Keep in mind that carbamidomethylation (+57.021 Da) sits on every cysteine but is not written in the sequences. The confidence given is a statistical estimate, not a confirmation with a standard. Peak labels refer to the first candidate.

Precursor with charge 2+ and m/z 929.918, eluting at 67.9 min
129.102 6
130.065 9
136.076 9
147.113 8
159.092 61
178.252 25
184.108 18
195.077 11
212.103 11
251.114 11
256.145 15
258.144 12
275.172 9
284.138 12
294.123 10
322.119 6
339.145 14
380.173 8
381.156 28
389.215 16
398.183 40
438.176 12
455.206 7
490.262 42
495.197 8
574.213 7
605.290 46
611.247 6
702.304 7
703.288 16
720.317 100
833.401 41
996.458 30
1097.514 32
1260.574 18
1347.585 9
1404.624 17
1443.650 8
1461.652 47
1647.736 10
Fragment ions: y1+ +K at 147.113, y2+ +Q at 275.172, y3+ +N at 389.215, y4+ +T at 490.262, y5+ +D at 605.290, y6+ +N[Deamidated] at 720.317, y7+ +I at 833.401, y8+ +Y at 996.458, y9+ +T at 1097.514, y10+ +Y at 1260.574, y12+ +GS at 1404.624, y13+ +G at 1461.652, y14+ +W at 1647.736, b2+ +NP at 212.103, b3+ +W at 398.183, b4+ +G at 455.206, y1-H2O+ at 129.102, y2-NH3+ at 258.144, y6-H2O+ at 702.304, y6-NH3+ at 703.288, y13-H2O+ at 1443.650, b2-NH3+ at 195.077, b3-H2O+ at 380.173, b3-NH3+ at 381.156, b4-NH3+ at 438.176, b5-NH3+ at 495.197, a2+ at 184.108, internal-PW-CO at 256.145, internal-PW at 284.138, Imm-Y at 136.076, Imm-W at 159.092
Leading candidate: NPWGGSYTYIN[Deamidated]DTNQK
Estimated probability: 0.99
Other candidates: none found
Modified residues: deamidation on N11
Monoisotopic mass: 1857.8170 Da
Intensity explained: 88%
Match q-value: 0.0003
Observed mass: 1857.821 Da
Order not fixed by the main ion series: N1-P2, G5-S6

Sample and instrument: Sample: Moorella thermoacetica ATCC 39073. Cleavage enzyme: trypsin. Instrument and fragmentation method: Orbitrap Fusion Lumos, HCD.